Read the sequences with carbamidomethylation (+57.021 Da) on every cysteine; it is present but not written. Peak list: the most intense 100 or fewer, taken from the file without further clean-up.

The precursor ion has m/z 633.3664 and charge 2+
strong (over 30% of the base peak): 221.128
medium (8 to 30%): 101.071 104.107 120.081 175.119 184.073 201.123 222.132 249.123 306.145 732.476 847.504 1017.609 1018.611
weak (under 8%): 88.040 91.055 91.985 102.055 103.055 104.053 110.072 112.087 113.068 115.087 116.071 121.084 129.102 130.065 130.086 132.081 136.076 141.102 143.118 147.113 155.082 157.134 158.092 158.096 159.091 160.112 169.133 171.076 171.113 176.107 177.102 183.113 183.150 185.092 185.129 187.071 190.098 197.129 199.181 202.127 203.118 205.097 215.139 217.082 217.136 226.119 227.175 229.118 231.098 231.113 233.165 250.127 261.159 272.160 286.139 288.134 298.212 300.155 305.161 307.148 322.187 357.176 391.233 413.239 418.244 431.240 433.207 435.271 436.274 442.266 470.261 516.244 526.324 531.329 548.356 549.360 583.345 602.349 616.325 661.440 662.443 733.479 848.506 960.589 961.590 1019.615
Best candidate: TFGIDALLLFR (about even); TFGLDALLLFR (about even)
These differ only by I and L, which have the same mass.
Precursor neutral mass: 1264.718 Da
Annotation (top candidate): {"88.040": "imm(D)", "112.087": "imm(R-NH3)", "120.081": "imm(F)", "121.084": "imm(F) isotope", "143.118": "int(GI-CO)", "157.134": "int(AL-CO)", "158.092": "y1-NH3", "171.113": "int(GI)", "175.119": "y1", "177.102": "int(FG-CO)", "185.129": "int(AL)", "187.071": "int(DA)", "199.181": "int(LL-CO)", "201.123": "int(ID-CO)", "202.127": "int(ID-CO) isotope", "205.097": "int(FG)", "221.128": "a2", "222.132": "a2 isotope", "227.175": "int(LL)", "229.118": "int(ID)", "231.113": "b2-H2O", "233.165": "int(LF-CO)", "249.123": "b2", "250.127": "b2 isotope", "261.159": "int(LF)", "286.139": "int(GID)", "288.134": "b3-H2O", "298.212": "int(ALL)", "300.155": "int(IDA)", "305.161": "y2-NH3", "306.145": "b3", "307.148": "b3 isotope", "322.187": "y2", "357.176": "int(GIDA)", "413.239": "int(IDAL)", "418.244": "y3-NH3", "433.207": "int(FGID)", "435.271": "y3", "436.274": "y3 isotope", "516.244": "b5-H2O", "531.329": "y4-NH3", "548.356": "y4", "549.360": "y4 isotope", "661.440": "y5", "662.443": "y5 isotope", "732.476": "y6", "733.479": "y6 isotope", "847.504": "y7", "848.506": "y7 isotope", "960.589": "y8", "961.590": "y8 isotope", "1017.609": "y9", "1018.611": "y9 isotope", "1019.615": "y9 2nd isotope"}

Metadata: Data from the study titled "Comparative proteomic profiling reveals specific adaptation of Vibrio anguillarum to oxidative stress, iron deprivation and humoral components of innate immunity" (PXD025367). Conditions of this sample: organism: Vibrio anguillarum. Cleaved with trypsin. MS instrument: Q Exactive | fragmentation: HCD.